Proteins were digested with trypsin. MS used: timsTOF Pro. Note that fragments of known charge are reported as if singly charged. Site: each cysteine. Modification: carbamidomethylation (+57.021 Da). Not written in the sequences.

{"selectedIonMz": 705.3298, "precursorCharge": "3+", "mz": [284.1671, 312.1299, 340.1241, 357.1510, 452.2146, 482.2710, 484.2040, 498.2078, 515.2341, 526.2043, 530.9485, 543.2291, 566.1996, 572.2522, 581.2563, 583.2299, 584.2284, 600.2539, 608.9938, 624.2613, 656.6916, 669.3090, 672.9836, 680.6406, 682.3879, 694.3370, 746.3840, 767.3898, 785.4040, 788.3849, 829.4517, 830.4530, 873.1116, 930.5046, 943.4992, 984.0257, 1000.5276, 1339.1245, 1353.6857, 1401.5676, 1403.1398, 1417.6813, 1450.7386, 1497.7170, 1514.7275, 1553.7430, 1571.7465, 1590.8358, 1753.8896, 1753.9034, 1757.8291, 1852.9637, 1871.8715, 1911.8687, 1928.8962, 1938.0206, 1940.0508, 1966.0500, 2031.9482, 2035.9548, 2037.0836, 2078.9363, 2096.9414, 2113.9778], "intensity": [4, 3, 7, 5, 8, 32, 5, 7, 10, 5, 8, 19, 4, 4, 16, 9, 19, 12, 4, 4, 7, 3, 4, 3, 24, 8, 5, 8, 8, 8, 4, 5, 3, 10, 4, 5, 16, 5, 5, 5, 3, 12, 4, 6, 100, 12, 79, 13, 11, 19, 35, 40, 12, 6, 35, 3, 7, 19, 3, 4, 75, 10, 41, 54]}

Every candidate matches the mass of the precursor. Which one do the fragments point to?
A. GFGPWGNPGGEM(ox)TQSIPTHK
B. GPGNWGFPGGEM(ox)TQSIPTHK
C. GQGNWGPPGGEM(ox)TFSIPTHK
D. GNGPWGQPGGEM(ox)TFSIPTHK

C: GQGNWGPPGGEM(ox)TFSIPTHK.

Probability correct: 99%
Fragment matches:
y2 284.17
b4-NH3 340.12
b4 357.15
y4 482.27
a5 515.23
b5-NH3 526.20
b5 543.23
a6 572.25
b6-NH3 583.23
b6 600.25
y6 682.39
y7 829.45
y8 930.50
y13-CH4SO 1353.69
y13 1417.68
y14-CH4SO 1450.74
y14-NH3 1497.72
y14 1514.73
y15-H2O 1553.74
y15 1571.75
y16 1757.83
y17 1871.87
y18-NH3 1911.87
y18 1928.90
precursor 2113.98